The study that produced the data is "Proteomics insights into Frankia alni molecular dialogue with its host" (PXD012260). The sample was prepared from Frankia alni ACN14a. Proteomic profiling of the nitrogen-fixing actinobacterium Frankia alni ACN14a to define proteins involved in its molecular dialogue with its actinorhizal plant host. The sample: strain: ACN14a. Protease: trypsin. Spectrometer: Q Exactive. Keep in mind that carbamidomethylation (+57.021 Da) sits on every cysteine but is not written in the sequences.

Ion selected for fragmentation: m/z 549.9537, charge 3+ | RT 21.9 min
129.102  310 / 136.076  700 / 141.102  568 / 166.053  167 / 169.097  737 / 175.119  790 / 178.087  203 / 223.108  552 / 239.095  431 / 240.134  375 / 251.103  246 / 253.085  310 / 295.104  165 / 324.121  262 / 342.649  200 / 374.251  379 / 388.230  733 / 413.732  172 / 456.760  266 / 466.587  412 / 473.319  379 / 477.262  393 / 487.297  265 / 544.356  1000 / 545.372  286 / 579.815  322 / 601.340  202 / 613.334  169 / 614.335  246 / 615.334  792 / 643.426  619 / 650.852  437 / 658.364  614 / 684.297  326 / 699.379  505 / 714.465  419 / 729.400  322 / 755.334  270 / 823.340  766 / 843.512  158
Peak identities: y1 175.119 | y3 374.251 | y4 473.319 | y5 544.356 | y6 643.426 | y7 714.465 | y8 843.512 | y12(2+) 579.815 | y13(2+) 615.334 | y14(2+) 650.852 | y15(2+) 699.379 | y15(3+) 466.587 | b2 251.103 | a2 223.108 | internal PA-28 141.102 | internal PA 169.097 | internal PAA 240.134 | imm. Y 136.076
Suggested sequence: YSPAAGGSNEAVAVAKR
Conf.: 99%
Theoretical neutral mass: 1646.8376 Da | Precursor mass error: +1.0 ppm | Share of listed intensity explained: 57% | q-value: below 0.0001 | Protein: O-phosphoserine sulfhydrylase (cysM, Q0RQL8) | Residues: 114-130 | Organism: Frankia alni | Neutral mass: 1646.839 Da | Order not shown by the fragments: Y1-S2, G6-N9, A15-K16